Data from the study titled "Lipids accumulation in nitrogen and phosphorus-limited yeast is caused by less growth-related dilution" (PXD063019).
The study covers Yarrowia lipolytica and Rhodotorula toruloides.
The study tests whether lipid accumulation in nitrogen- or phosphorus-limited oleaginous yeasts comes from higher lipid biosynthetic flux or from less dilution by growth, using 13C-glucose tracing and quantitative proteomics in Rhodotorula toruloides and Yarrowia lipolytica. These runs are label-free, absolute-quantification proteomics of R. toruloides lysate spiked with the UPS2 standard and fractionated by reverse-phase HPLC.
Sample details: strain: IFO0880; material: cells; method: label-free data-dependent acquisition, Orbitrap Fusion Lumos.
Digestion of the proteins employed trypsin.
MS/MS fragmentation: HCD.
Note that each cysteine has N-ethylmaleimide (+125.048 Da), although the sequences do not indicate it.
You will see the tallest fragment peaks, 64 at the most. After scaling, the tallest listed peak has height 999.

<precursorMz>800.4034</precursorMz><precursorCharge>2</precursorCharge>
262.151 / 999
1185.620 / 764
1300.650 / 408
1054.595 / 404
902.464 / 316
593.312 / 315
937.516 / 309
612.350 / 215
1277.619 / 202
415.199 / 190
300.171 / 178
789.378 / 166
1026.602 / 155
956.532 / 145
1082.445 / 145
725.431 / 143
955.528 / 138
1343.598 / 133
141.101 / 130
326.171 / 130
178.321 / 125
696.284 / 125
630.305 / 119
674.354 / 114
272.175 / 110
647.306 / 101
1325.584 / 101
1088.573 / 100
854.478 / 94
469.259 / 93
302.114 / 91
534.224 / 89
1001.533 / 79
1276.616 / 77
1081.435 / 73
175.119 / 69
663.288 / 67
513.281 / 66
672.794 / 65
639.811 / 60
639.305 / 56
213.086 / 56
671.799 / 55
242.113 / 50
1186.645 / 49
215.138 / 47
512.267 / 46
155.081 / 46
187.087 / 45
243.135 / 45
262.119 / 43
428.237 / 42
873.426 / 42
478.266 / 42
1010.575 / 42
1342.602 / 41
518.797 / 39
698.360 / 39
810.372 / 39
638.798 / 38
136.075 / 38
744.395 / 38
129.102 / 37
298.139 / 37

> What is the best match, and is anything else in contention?
- LWDPSVLDAEEGIR	99%

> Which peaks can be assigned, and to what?
y1 +R 175.12, y6 674.35, y7 +D 789.38, y8 +L 902.46, y9 +V 1001.53, y10 +S 1088.57, y11 +P 1185.62, y11 2+ 593.31, y12 +D 1300.65, b2 +LW 300.17, b3 +D 415.20, b6 +PSV 698.36, a2 272.18